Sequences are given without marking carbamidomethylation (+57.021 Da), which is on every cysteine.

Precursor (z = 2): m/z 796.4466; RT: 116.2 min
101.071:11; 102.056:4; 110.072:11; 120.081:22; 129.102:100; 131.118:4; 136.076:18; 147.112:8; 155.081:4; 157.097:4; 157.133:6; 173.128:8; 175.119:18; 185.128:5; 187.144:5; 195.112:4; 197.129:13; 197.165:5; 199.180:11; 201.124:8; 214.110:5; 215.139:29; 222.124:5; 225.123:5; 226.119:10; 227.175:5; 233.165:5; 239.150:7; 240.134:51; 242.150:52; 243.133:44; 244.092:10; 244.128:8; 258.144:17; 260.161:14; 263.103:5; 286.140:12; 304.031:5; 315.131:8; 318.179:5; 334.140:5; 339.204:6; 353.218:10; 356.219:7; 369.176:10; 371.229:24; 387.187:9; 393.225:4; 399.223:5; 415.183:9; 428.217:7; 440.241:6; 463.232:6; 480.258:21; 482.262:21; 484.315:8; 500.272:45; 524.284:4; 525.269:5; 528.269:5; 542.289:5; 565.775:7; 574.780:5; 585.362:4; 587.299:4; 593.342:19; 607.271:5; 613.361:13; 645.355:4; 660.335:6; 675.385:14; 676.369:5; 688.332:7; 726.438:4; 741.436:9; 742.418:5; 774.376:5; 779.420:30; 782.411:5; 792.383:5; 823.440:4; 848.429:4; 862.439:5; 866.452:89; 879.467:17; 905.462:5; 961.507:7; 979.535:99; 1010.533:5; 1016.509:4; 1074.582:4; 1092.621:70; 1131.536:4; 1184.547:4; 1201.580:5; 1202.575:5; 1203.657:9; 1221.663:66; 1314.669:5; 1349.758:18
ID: IEKEILSWLSFAR (0.99)
Mods: none | Formula: C75H118N18O20 | Monoisotopic mass: 1590.8770 Da | Mass error: +1.0 ppm | Share of listed intensity explained: 60% | Bonds covered: 10 of 12
Ions assigned: y1 175.119; y3 393.225; y4 480.258; y5 593.342; y6 779.420; y7 866.452; y8 979.535; y9 1092.621; y10 1221.663; y11 1349.758; y11^2 675.385; b2 243.133; b3 371.229; b4 500.272; b5 613.361; b6 726.438; y4-NH3 463.232; y10-H2O 1203.657; b2-H2O 225.123; b3-H2O 353.218; b4-H2O 482.262; a2 215.139; a5 585.362; int(LS-CO) 173.128; int(IL-CO) 199.180; int(LS) 201.124; int(IL) 227.175; int(EK-H2O) 240.134; int(EK) 258.144; int(EIL) 356.219; int(EKE-H2O) 369.176; int(EKE) 387.187; int(KEIL) 484.315; imm(E) 102.056; imm(F) 120.081

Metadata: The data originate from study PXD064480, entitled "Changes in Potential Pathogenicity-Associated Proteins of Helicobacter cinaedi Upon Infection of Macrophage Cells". Organism of origin: Helicobacter cinaedi CCUG 18818 = ATCC BAA-847. Recorded for this sample: strain: ATCC BAA-847. The proteins were cleaved with trypsin. The instrument used was Q Exactive HF.